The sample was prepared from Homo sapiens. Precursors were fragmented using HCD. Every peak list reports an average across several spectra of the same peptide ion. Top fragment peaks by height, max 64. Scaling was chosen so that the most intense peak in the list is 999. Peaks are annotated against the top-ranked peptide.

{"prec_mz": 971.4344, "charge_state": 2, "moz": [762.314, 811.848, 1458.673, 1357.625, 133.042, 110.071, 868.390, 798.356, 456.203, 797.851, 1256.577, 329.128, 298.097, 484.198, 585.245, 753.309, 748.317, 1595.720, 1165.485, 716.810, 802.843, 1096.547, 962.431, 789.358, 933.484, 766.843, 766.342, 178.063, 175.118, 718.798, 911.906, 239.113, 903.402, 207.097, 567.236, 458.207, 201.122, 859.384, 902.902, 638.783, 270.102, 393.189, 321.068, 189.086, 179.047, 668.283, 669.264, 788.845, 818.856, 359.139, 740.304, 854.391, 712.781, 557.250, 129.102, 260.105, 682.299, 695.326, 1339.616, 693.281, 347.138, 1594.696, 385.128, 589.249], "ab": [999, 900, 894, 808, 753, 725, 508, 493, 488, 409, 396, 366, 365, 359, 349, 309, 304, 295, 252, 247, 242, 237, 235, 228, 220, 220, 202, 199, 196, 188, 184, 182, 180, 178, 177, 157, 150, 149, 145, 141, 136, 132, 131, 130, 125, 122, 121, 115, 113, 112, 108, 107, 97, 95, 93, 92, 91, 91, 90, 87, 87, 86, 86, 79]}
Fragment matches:
imm H	110.07
imm C(cam)	133.04
y2-H2O+	189.09
int IS	201.12
y2+	207.10
int HT	239.11
int C[Carbamidomethyl]V	260.11
int C[Carbamidomethyl]H-CO	270.10
int C[Carbamidomethyl]H	298.10
b3-H2O+	329.13
b3+	347.14
int PTC[Carbamidomethyl]	359.14
int SC[Carbamidomethyl]H	385.13
a4+	456.20
int PTC[Carbamidomethyl]V	458.21
b4+	484.20
a5+	557.25
b5-H2O+	567.24
b5+	585.25
b6-H2O+	668.28
b11++	682.30
b12-H2O++	753.31
b12++	762.31
y13-H2O++	789.36
b13-H2O++	802.84
b13++	811.85
b14-H2O++	859.38
b14++	868.39
b15-H2O++	902.90
b15-H2O++ 13C	903.40
b15++	911.91
y8+	933.48
precursor-H2O++	962.43
y9+	1096.55
b9+	1165.49
y10+	1256.58
y11-H2O+	1339.62
y11+	1357.63
y12+	1458.67
y13+	1595.72
Putative IDs: {"VSC[Carbamidomethyl]HTTC[Carbamidomethyl]YRPTC[Carbamidomethyl]VIST": 0.99}
Mods: carbamidomethylation on C3, carbamidomethylation on C7 and carbamidomethylation on C12
Monoisotopic mass: 1940.8543 Da
Backbone bonds with an ion: 12 of 15
Order not shown by the fragments: V1-C3, P10-T11